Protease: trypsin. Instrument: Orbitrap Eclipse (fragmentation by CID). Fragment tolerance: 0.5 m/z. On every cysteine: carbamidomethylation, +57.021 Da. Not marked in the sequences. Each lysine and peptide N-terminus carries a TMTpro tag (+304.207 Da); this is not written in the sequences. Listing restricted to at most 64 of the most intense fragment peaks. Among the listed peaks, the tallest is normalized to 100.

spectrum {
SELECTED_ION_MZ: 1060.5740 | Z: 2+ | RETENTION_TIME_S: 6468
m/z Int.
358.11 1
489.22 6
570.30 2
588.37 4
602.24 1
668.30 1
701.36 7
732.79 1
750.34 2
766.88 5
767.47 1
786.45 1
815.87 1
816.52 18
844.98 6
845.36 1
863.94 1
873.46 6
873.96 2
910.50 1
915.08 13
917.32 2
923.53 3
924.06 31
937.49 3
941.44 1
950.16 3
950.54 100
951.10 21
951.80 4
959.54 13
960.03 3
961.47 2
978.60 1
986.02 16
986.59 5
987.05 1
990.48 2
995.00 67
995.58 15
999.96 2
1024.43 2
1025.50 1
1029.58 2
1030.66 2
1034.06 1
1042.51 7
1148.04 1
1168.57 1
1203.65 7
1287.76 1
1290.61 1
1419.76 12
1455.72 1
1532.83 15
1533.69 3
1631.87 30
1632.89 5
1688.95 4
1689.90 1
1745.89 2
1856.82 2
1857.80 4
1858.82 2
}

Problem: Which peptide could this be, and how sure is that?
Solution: {"QADITQEISEIVGGTAAL": 0.99}

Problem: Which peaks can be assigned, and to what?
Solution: 489.22 (y_6) | 570.30 (y_7-H2O) | 588.37 (y_7) | 701.36 (y_8) | 816.52 (b_5-NH3) | 1203.65 (b_8) | 1419.76 (b_10) | 1532.83 (b_11) | 1533.69 (b_11 isotope) | 1631.87 (b_12) | 1632.89 (b_12 isotope) | 1688.95 (b_13) | 1689.90 (b_13 isotope) | 1745.89 (b_14)

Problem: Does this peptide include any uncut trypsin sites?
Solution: No, none.

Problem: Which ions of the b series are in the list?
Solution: b8, b10, b11, b12, b13 and b14.

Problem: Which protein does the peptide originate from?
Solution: ATP synthase gamma chain (atpG, A0A291QG19), residues 279 to 296.